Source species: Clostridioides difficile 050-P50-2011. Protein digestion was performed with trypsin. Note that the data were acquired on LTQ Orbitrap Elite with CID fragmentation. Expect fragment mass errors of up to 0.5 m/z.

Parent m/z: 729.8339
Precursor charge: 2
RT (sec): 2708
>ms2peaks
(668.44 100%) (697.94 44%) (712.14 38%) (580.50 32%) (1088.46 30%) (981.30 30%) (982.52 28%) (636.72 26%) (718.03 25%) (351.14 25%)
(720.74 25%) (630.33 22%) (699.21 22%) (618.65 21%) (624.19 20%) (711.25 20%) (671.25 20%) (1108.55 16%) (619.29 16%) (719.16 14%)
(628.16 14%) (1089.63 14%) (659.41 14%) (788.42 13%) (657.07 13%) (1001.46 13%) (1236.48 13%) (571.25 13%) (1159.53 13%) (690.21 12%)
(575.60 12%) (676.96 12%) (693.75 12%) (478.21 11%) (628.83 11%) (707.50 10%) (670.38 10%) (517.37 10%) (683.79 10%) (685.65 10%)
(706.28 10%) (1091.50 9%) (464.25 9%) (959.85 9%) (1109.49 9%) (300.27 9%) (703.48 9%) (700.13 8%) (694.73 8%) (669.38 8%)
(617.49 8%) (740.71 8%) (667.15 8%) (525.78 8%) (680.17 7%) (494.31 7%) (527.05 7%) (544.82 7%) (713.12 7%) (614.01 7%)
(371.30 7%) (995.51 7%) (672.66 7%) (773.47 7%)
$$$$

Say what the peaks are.
y10^2 (580.50), y9 (1088.46), y3 (351.14), p-18^2 (720.74), b10 (1108.55), y9 M+1 (1089.63), y8 (1001.46), y10 (1159.53), b10-17 (1091.50), y4 (464.25), b10 M+1 (1109.49), b3 (300.27), y9^2 (544.82), b4 (371.30), b9 (995.51)

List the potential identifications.
ADIASNM[Oxidation]EFLGM[Oxidation]K (secure, 99%)

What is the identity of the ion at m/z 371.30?
m/z 371.30 is labelled b4, which refers to the first 4 residues (ADIA), charge 1+.

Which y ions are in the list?
y3, y4, y8, y9 and y10.

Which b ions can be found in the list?
b3, b4, b9 and b10.

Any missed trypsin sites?
Missed sites: 0.